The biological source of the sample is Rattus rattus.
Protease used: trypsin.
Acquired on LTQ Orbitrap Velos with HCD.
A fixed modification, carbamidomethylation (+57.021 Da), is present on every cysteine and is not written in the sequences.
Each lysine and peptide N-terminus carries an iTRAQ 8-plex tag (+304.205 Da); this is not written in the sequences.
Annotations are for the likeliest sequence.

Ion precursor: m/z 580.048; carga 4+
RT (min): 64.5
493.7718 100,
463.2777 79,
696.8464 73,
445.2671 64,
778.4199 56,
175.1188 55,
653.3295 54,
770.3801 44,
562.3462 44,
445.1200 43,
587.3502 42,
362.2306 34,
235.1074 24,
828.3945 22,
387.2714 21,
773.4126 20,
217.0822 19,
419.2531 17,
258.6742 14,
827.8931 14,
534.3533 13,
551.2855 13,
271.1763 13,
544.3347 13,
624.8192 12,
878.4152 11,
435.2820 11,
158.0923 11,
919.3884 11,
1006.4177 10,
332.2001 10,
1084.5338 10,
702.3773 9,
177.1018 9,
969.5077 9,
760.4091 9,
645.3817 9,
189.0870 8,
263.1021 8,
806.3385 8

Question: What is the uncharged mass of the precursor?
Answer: Taking the proton mass 1.00728 off the m/z and then multiplying by 4 gives 2316.163 Da.

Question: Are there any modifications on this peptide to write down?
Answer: Modifications to report: none.

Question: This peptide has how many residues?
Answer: 19 residues long.

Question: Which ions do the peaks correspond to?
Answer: 158.0923 is y1-NH3 | 175.1188 is y1 | 189.0870 is internal TD-CO | 217.0822 is internal TD | 235.1074 is internal FS | 263.1021 is internal DF | 271.1763 is y2-NH3 | 362.2306 is b1 | 387.2714 is y3 | 435.2820 is a2 | 445.2671 is b2-H2O | 463.2777 is b2 | 493.7718 is y9^2+ | 534.3533 is a3 | 544.3347 is b3-H2O | 551.2855 is y10^2+ | 562.3462 is b3 | 587.3502 is y5 | 624.8192 is y11^2+ | 645.3817 is b4-H2O | 653.3295 is y12^2+ | 696.8464 is y13^2+ | 702.3773 is y6 | 760.4091 is b5-H2O | 770.3801 is y14^2+ | 773.4126 is y7 | 778.4199 is b5 | 827.8931 is y15^2+ | 828.3945 is y15^2+ iso1 | 878.4152 is y16^2+ | 969.5077 is y9-NH3 | 1084.5338 is y10-NH3

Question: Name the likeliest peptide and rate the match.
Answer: GTVTDFSGFDGRADAEVLR
Confidence: very strong, 99%